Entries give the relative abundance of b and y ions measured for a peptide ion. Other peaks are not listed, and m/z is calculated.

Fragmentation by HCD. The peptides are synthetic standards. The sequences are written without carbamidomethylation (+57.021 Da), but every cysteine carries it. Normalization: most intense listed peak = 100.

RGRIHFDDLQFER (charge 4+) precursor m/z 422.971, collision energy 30
175.119; 10% (y1) | 226.119; 2% (y3 2+)
294.828; 5% (b7 3+) | 304.162; 6% (y2)
310.691; 5% (b5 2+) | 333.170; 11% (b8 3+)
370.231; 1% (b3) | 384.225; 1% (b6 2+)
441.738; 11% (b7 2+) | 451.230; 30% (y3)
499.252; 100% (b8 2+) | 555.794; 12% (b9 2+)
579.289; 9% (y4) | 619.823; 4% (b10 2+)

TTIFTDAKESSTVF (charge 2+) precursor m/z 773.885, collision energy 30
166.086; 100% (y1) | 203.103; 98% (b2)
265.155; 65% (y2) | 316.187; 42% (b3)
463.255; 31% (b4) | 547.772; 8% (b10 2+)
679.330; 15% (b6) | 750.367; 17% (b7)
797.404; 17% (y7) | 868.441; 21% (y8)
983.468; 19% (y9) | 1007.504; 21% (b9)
1084.516; 54% (y10) | 1094.536; 15% (b10)
1181.568; 15% (b11) | 1231.584; 56% (y11)
1282.616; 31% (b12) | 1344.668; 8% (y12)

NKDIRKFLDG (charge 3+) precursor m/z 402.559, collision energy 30
191.066; 29% (y2) | 243.145; 17% (b2)
304.150; 3% (y3) | 358.172; 50% (b3)
368.211; 9% (y6 2+) | 378.230; 3% (b6 2+)
424.753; 100% (y7 2+) | 451.764; 8% (b7 2+)
482.267; 21% (y8 2+) | 508.306; 8% (b8 2+)
546.314; 24% (y9 2+) | 565.819; 2% (b9 2+)
579.314; 3% (y5) | 735.415; 2% (y6)
848.499; 6% (y7) | 963.526; 2% (y8)

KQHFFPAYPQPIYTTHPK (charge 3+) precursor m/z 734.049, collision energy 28
244.166; 9% (y2) | 381.224; 3% (y3)
393.208; 2% (b6 2+) | 394.220; 2% (b3)
428.727; 10% (b7 2+) | 478.764; 24% (y8 2+)
482.272; 2% (y4) | 510.259; 24% (b8 2+)
541.288; 5% (b4) | 558.785; 10% (b9 2+)
583.320; 7% (y5) | 591.319; 26% (y10 2+)
622.814; 18% (b10 2+) | 671.341; 4% (b11 2+)
672.851; 5% (y11 2+) | 688.357; 12% (b5)
727.883; 3% (b12 2+) | 746.383; 19% (y6)
756.896; 3% (y13 2+) | 830.430; 1% (y14 2+)
856.446; 14% (b7) | 859.467; 5% (y7)
956.520; 100% (y8) | 1019.510; 57% (b8)
1084.579; 3% (y9) | 1181.631; 18% (y10)
1244.621; 11% (b10)

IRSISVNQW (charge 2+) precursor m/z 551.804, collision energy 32
205.097; 44% (y1) | 270.192; 8% (b2)
279.174; 2% (b5 2+) | 328.708; 1% (b6 2+)
333.156; 11% (y2) | 357.224; 9% (b3)
385.730; 9% (b7 2+) | 447.199; 3% (y3)
449.759; 13% (b8 2+) | 470.309; 29% (b4)
557.341; 67% (b5) | 656.409; 85% (b6)
770.452; 100% (b7) | 898.510; 69% (b8)
989.516; 1% (y8)

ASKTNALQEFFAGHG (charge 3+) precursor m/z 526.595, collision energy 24
159.076; 6% (b2) | 213.098; 11% (y2)
244.616; 6% (y5 2+) | 270.120; 23% (y3)
287.153; 5% (b6 2+) | 318.150; 12% (y6 2+)
341.157; 33% (y4) | 343.695; 19% (b7 2+)
382.672; 2% (y7 2+) | 407.725; 21% (b8 2+)
446.701; 19% (y8 2+) | 472.246; 21% (b9 2+)
488.225; 69% (y5) | 502.262; 7% (b5)
503.243; 4% (y9 2+) | 545.780; 4% (b10 2+)
573.299; 100% (b6) | 635.294; 65% (y6)
686.383; 44% (b7) | 710.354; 9% (y13 2+)
753.870; 7% (y14 2+) | 764.336; 77% (y7)
814.442; 15% (b8) | 892.395; 41% (y8)
943.484; 12% (b9) | 1090.553; 3% (b10)

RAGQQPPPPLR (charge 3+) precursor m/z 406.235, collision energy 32
175.119; 20% (y1) | 207.116; 18% (b4 2+)
228.146; 10% (b2) | 241.658; 12% (y4 2+)
271.146; 6% (b5 2+) | 285.167; 32% (b3)
288.203; 2% (y2) | 290.184; 28% (y5 2+)
319.672; 1% (b6 2+) | 338.711; 17% (y6 2+)
385.256; 23% (y3) | 413.226; 79% (b4)
482.309; 98% (y4) | 541.284; 83% (b5)
579.361; 100% (y5) | 676.414; 54% (y6)

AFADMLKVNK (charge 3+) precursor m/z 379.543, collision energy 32
147.113; 46% (y1) | 219.113; 67% (b2)
261.156; 92% (y2) | 290.150; 2% (b3)
301.205; 10% (y5 2+) | 360.224; 93% (y3)
366.725; 53% (y6 2+) | 405.177; 2% (b4)
424.239; 58% (y7 2+) | 459.758; 56% (y8 2+)
488.319; 98% (y4) | 533.292; 5% (y9 2+)
601.403; 100% (y5) | 732.444; 58% (y6)
847.471; 61% (y7) | 918.508; 20% (y8)

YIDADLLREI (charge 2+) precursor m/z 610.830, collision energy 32
277.155; 11% (b2) | 392.182; 9% (b3)
417.246; 7% (y3) | 530.330; 9% (y4)
578.246; 1% (b5) | 643.414; 19% (y5)
758.441; 16% (y6) | 829.478; 23% (y7)
944.505; 100% (y8) | 960.515; 1% (b8)
1057.589; 9% (y9)

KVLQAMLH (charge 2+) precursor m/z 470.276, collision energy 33
156.077; 100% (y1) | 228.171; 7% (b2)
269.161; 29% (y2) | 341.255; 3% (b3)
400.201; 11% (y3) | 471.238; 22% (y4)
540.350; 2% (b5) | 599.297; 10% (y5)
671.391; 5% (b6) | 712.381; 48% (y6)
784.475; 7% (b7) | 811.449; 17% (y7)

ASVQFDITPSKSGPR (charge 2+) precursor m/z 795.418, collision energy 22
175.119; 3% (y1) | 258.145; 11% (b3)
329.193; 5% (y3) | 386.203; 32% (b4)
416.225; 17% (y4) | 529.285; 4% (y10 2+)
533.272; 19% (b5) | 544.320; 4% (y5)
602.820; 25% (y11 2+) | 648.299; 30% (b6)
666.849; 70% (y12 2+) | 716.383; 52% (y13 2+)
728.405; 100% (y7) | 759.899; 11% (y14 2+)
761.383; 18% (b7) | 829.453; 97% (y8)
862.430; 19% (b8) | 942.537; 46% (y9)
1057.564; 65% (y10) | 1174.610; 3% (b11)
1204.632; 67% (y11) | 1261.642; 3% (b12)
1332.691; 12% (y12)

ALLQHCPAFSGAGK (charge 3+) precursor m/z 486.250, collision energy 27
147.113; 4% (y1) | 185.128; 22% (b2)
204.134; 9% (y2) | 275.171; 2% (y3)
298.213; 1% (b3) | 332.193; 8% (y4)
362.184; 4% (b6 2+) | 367.695; 5% (y8 2+)
419.225; 23% (y5) | 446.229; 3% (b8 2+)
447.711; 2% (y9 2+) | 516.240; 41% (y10 2+)
566.293; 30% (y6) | 580.269; 7% (y11 2+)
636.811; 100% (y12 2+) | 693.353; 13% (y13 2+)
723.361; 9% (b6) | 734.383; 28% (y8)
891.451; 7% (b8) | 894.414; 13% (y9)
1031.473; 13% (y10)